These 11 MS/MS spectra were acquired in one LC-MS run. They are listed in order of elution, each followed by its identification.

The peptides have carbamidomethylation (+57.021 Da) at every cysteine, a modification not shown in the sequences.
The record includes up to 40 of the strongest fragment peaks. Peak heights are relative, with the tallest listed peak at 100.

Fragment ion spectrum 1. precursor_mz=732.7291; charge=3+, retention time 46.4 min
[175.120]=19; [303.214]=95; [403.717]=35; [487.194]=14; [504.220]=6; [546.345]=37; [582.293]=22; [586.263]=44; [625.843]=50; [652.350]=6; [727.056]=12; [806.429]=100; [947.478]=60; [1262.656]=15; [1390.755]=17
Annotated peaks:
  806.429 y7
  303.214 y2
  947.478 b17(2+)
  403.717 y7(2+)
  582.293 b10(2+)
  175.120 y1
  1390.755 b12
  1262.656 b11
  727.056 precursor-17(3+)
  652.350 y5
  504.220 internal-PGPHD
Interpretation: IEVHLRDENGVKPGPHDKR [very likely]
Modified residues: none; Explained intensity: 73%; Backbone bonds with an ion: 6 of 18; Order taken from the database: I1-G10, P13-G14, P15-D17

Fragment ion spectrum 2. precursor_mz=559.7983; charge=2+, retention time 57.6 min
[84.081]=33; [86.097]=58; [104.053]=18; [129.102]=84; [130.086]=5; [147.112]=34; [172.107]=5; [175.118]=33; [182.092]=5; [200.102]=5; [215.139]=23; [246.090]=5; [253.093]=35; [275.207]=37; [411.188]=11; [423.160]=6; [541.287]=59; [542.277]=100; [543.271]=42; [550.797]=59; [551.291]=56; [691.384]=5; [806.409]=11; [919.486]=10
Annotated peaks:
  129.102 y1-18
  550.797 precursor-18(2+)
  86.097 immonium L/I
  551.291 precursor-17(2+)
  275.207 y2
  147.112 y1
  84.081 immonium K-17
  104.053 immonium M
  411.188 b4-17
  806.409 y7
  919.486 y8
  172.107 a2
  200.102 b2
  182.092 b2-18
  130.086 y1-17
  691.384 y6
Interpretation: QALDMAVDKK [near certain]
Modified residues: none; Explained intensity: 59%; Backbone bonds with an ion: 5 of 9; Order taken from the database: Q1-A2, M5-D8

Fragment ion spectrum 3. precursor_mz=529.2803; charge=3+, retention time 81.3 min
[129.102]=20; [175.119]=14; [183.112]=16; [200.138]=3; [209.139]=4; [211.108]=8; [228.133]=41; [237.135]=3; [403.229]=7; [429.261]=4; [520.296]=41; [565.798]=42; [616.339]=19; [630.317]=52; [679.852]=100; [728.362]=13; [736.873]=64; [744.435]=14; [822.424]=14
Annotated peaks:
  679.852 y12(2+)
  736.873 y13(2+)
  630.317 y11(2+)
  565.798 y10(2+)
  228.133 b2
  175.119 y1
  728.362 y13-17(2+)
  211.108 b2-17
  403.229 y3
  200.138 a2
Interpretation: LNVESRGDQALVER [very likely]
Modified residues: none; Explained intensity: 72%; Backbone bonds with an ion: 6 of 13; Order taken from the database: S5-L11, V12-E13

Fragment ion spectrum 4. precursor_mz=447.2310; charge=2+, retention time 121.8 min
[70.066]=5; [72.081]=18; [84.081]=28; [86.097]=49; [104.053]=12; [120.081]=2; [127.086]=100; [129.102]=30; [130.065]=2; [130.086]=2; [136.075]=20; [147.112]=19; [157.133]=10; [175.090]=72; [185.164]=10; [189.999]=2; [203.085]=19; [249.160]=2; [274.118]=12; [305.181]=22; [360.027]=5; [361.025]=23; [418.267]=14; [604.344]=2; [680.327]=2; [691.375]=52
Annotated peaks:
  175.090 a2
  691.375 y6
  86.097 immonium L/I
  129.102 y1-18
  84.081 immonium K-17
  305.181 y3
  147.112 y1
  203.085 b2
  418.267 y4
  274.118 internal-SW
  104.053 immonium M
  604.344 y5
  130.086 y1-17
Interpretation: AMSWLSAK [near certain]
Modified residues: none; Explained intensity: 62%; Backbone bonds with an ion: 5 of 7; Order taken from the database: A1-M2, S6-A7

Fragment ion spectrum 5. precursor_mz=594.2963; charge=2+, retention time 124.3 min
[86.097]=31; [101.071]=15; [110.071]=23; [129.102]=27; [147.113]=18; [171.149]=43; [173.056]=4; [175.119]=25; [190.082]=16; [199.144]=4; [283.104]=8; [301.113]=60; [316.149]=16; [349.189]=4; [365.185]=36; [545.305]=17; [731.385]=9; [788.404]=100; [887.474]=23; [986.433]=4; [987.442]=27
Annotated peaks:
  788.404 y6
  301.113 b3
  86.097 immonium L/I
  175.119 y1
  887.474 y7
  545.305 y4
  101.071 immonium Q
  731.385 y5
  283.104 b3-18
  173.056 b2
Interpretation: DGQVGWELQR [near certain]
Modified residues: none; Explained intensity: 57%; Backbone bonds with an ion: 6 of 9; Order taken from the database: D1-G2, E7-Q9

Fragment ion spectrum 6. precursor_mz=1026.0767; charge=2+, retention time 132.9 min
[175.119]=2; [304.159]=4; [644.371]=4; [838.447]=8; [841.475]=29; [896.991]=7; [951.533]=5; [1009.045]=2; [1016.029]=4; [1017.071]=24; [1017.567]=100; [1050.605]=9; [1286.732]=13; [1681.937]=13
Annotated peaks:
  1017.567 precursor-17(2+)
  841.475 y16(2+)
  1017.071 precursor-18(2+)
  1681.937 y16
  1286.732 y12
  1050.605 y10
  838.447 y8
  896.991 y17-17(2+)
  951.533 y9
  644.371 y6
  175.119 y1
Interpretation: QLQPQGIHVVIGHGAELVR [very likely]
Modified residues: none; Explained intensity: 95%; Backbone bonds with an ion: 7 of 18; Order taken from the database: Q1-Q3, P4-I7, H8-V9, G12-H13, G14-V18

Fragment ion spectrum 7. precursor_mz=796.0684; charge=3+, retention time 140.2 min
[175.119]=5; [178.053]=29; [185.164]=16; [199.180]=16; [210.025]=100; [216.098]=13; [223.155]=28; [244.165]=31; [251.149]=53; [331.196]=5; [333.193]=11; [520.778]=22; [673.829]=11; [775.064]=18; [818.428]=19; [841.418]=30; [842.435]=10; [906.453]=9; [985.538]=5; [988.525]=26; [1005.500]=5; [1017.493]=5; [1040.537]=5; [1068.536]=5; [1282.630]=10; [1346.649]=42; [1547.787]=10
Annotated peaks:
  251.149 b2
  1346.649 y12
  244.165 y2
  841.418 b7
  223.155 a2
  520.778 b9(2+)
  673.829 y12(2+)
  906.453 y8
  1040.537 b9
  1068.536 y19(2+)
  331.196 y3
Interpretation: HLNEFTVKAPEDVTLM(+15.99)DVSPK [very likely]
Modified residues: oxidation on M16; Explained intensity: 45%; Backbone bonds with an ion: 6 of 20; Order taken from the database: H1-L2, N3-V7, K8-A9, P10-V13, T14-V18, P20-K21

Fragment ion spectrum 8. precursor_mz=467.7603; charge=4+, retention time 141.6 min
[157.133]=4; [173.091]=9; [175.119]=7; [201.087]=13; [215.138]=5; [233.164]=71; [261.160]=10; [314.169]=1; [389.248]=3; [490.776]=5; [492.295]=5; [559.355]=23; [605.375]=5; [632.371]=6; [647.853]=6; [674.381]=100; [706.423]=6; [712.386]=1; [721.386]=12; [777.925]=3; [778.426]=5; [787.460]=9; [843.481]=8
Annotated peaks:
  721.386 y12(2+)
  843.481 y7
  175.119 y1
  706.423 y6
  647.853 y11(2+)
  492.295 y4
  490.776 y8(2+)
  605.375 y5
  778.426 y13(2+) 13C
  157.133 a2
  777.925 y13(2+)
  712.386 y12-18(2+)
  314.169 b3
Interpretation: IAELFADKHHTLFLGR [near certain]
Modified residues: none; Explained intensity: 21%; Backbone bonds with an ion: 9 of 15; Order taken from the database: I1-E3, A6-K8, F13-G15

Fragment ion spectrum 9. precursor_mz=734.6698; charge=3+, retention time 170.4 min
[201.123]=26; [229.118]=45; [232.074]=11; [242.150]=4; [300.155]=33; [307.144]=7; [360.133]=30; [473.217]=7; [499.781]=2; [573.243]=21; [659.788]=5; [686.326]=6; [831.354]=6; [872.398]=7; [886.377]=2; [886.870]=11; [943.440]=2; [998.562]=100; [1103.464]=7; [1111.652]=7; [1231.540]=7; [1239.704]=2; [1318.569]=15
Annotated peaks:
  229.118 b2
  300.155 b3
  360.133 internal-GACA
  201.123 a2
  573.243 y4
  1318.569 y11
  232.074 internal-AC
  886.870 y15-17(2+)
  1103.464 y8
  1231.540 y10
  307.144 y2
  872.398 y6
  686.326 y5
  831.354 y14(2+)
  659.788 y11(2+)
  242.150 internal-LQ
  943.440 y7
  886.377 y15-18(2+)
Interpretation: VEALQEDVSGACAWIHECK [near certain]
Modified residues: only the fixed ones; Explained intensity: 67%; Backbone bonds with an ion: 11 of 18; Order taken from the database: V1-E2, L4-Q5, E6-V8, G10-A11, H16-E17, C18-K19

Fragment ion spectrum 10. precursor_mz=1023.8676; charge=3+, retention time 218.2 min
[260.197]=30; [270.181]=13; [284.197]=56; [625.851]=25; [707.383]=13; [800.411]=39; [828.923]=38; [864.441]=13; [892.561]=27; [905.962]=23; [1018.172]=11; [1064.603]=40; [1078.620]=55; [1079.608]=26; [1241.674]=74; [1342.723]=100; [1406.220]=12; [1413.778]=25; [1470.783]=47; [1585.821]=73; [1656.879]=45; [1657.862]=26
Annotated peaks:
  1342.723 y11
  1241.674 y10
  1585.821 y14
  284.197 b3
  1078.620 y9
  1470.783 y13
  1656.879 y15
  1064.603 b10
  800.411 b14(2+)
  828.923 b15(2+)
  260.197 y2
  892.561 y7
  1413.778 b12
  625.851 b11(2+)
  905.962 b17-18(2+)
  707.383 b12(2+)
  270.181 internal-GIV
  864.441 b16(2+)
Interpretation: LGIVKEHTSVWYADGATYADYLLKDLK [very likely]
Modified residues: none; Explained intensity: 91%; Backbone bonds with an ion: 12 of 26; Order taken from the database: L1-I3, V4-V10, A19-D20, Y21-D25, L26-K27

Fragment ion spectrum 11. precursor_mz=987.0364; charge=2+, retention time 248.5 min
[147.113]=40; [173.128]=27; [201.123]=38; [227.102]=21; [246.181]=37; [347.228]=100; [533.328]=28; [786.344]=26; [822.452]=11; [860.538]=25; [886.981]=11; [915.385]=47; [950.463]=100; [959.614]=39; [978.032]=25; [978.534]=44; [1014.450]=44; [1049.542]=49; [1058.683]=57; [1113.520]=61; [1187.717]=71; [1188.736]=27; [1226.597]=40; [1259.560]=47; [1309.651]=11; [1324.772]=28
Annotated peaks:
  347.228 y3
  1187.717 y11
  1113.520 b10
  1058.683 y10
  915.385 b8
  1014.450 b9
  978.534 precursor-18(2+) 13C
  1226.597 b11
  147.113 y1
  959.614 y9
  201.123 b2
  246.181 y2
  533.328 y5
  1324.772 y12
  173.128 a2
  786.344 b7
  860.538 y8
  978.032 precursor-18(2+)
  1309.651 b12-18
  822.452 y15(2+)
  886.981 y16(2+)
Interpretation: SLEGDFHEVVLTLSVTVK [near certain]
Modified residues: none; Explained intensity: 77%; Backbone bonds with an ion: 12 of 17; Order taken from the database: S1-L2, G4-F6, T12-L13, S14-V15

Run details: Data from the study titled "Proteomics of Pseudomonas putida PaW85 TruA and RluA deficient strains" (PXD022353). Sample source (organism): Pseudomonas putida KT2440. Protease used: trypsin. Measured on LTQ Orbitrap XL.